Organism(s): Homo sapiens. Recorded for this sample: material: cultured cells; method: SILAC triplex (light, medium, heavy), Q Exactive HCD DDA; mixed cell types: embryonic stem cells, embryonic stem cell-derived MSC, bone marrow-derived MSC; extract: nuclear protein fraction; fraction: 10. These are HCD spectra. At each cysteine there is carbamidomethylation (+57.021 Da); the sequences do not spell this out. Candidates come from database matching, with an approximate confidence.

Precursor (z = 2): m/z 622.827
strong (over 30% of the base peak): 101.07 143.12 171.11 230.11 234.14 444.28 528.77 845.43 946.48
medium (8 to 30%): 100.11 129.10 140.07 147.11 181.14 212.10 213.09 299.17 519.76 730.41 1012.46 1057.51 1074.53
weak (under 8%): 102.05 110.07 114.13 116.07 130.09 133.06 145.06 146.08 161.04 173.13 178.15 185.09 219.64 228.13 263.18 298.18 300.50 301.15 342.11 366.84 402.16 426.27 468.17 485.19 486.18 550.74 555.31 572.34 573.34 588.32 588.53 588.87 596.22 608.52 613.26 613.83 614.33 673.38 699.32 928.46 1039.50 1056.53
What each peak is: 147.11 -> y1; 234.14 -> y2; 444.28 -> y4; 572.34 -> y5; 673.38 -> y6; 730.41 -> y7; 845.43 -> y8; 946.48 -> y9; 1074.53 -> y10; 171.11 -> b2; 299.17 -> b3; 129.10 -> y1-H2O; 130.09 -> y1-NH3; 426.27 -> y4-H2O; 555.31 -> y5-NH3; 928.46 -> y9-H2O; 1056.53 -> y10-H2O; 1057.51 -> y10-NH3; 528.77 -> y10-H2O^2+; 143.12 -> a2; 212.10 -> int QT-H2O; 228.13 -> int VQ; 230.11 -> int QT; 298.18 -> int PLS; 402.16 -> int QTN[Deamidated]G; 101.07 -> imm(Q)
Candidate: AVQTN[Deamidated]GTQPLSK, 0.99
Explained intensity: 78%
Backbone bonds with an ion: 9 of 11
Protein: E3 ubiquitin-protein ligase RING2 (RNF2, Q99496)
Residues: 4-15
Protein's organism: Homo sapiens
Measured neutral mass: 1243.639 Da
Order not fixed by the main ion series: A1-V2, P9-L10